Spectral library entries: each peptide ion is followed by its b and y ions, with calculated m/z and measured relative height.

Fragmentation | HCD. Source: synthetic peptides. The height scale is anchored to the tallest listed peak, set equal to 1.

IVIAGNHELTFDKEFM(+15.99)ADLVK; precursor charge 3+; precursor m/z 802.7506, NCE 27
147.1128	0.153 = y1
213.1598	1.000 = b2
246.1812	0.076 = y2
326.2438	0.227 = b3
359.2653	0.103 = y3
397.2809	0.087 = b4
474.2922	0.032 = y4
545.3293	0.039 = y5
548.7890	0.088 = y9^2+
568.3453	0.016 = b6
606.3025	0.023 = y10^2+
679.8367	0.032 = y11^2+
692.3647	0.046 = y6
719.8881	0.016 = b13^2+
730.3605	0.044 = y12^2+
784.4094	0.084 = b14^2+
786.9025	0.034 = y13^2+
834.4468	0.042 = b8
839.4332	0.074 = y7
851.4238	0.057 = y14^2+
857.9436	0.029 = b15^2+
919.9533	0.078 = y15^2+
931.4613	0.014 = b16^2+
947.5309	0.050 = b9
966.9799	0.016 = b17^2+
968.4758	0.145 = y8
976.9747	0.081 = y16^2+
1005.4855	0.452 = y17^2+
1024.4933	0.158 = b18^2+
1041.0040	0.611 = y18^2+
1048.5786	0.043 = b10
1081.0354	0.050 = b19^2+
1096.5707	0.049 = y9
1097.5460	0.966 = y19^2+
1130.5696	0.042 = b20^2+
1147.0803	0.074 = y20^2+
1195.6470	0.030 = b11
1211.5977	0.038 = y10
1310.6740	0.049 = b12
1358.6660	0.023 = y11
1459.7137	0.024 = y12
1572.7979	0.025 = y13

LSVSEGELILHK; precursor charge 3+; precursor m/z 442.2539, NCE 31
147.1128	0.213 = y1
201.1234	0.541 = b2
255.6736	0.034 = y4^2+
284.1717	0.586 = y2
300.1918	0.013 = b3
312.2156	0.082 = y5^2+
376.7369	0.006 = y6^2+
387.2238	0.030 = b4
397.2558	0.610 = y3
405.2476	0.156 = y7^2+
469.7689	0.149 = y8^2+
510.3398	0.445 = y4
513.2849	1.000 = y9^2+
562.8192	0.367 = y10^2+
573.2878	0.015 = b6
606.3351	0.398 = y11^2+
623.4239	0.343 = y5
702.3304	0.041 = b7
752.4665	0.099 = y6
809.4880	0.697 = y7
815.4146	0.019 = b8
938.5306	0.274 = y8
1025.5626	0.845 = y9

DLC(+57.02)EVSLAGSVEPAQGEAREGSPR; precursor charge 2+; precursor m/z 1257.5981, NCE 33
175.1190	0.079 = y1
229.1183	0.049 = b2
272.1717	0.141 = y2
389.1489	0.284 = b3
416.2252	0.298 = y4
518.1915	0.242 = b4
545.2678	0.108 = y5
617.2599	0.146 = b5
627.8129	0.665 = y12^2+
692.3342	0.040 = y13^2+
701.3689	0.029 = y6
704.2920	0.089 = b6
741.8684	0.061 = y14^2+
772.4060	0.207 = y7
785.3844	0.057 = y15^2+
813.8951	0.112 = y16^2+
817.3760	0.038 = b7
849.4137	0.080 = y17^2+
888.4131	0.074 = b8
905.9557	0.095 = y18^2+
945.4346	0.034 = b9
949.4717	0.152 = y19^2+
999.0060	0.310 = y20^2+
1063.5272	0.053 = y21^2+
1143.5426	0.075 = y22^2+
1200.0846	1.000 = y23^2+
1254.6185	0.172 = y12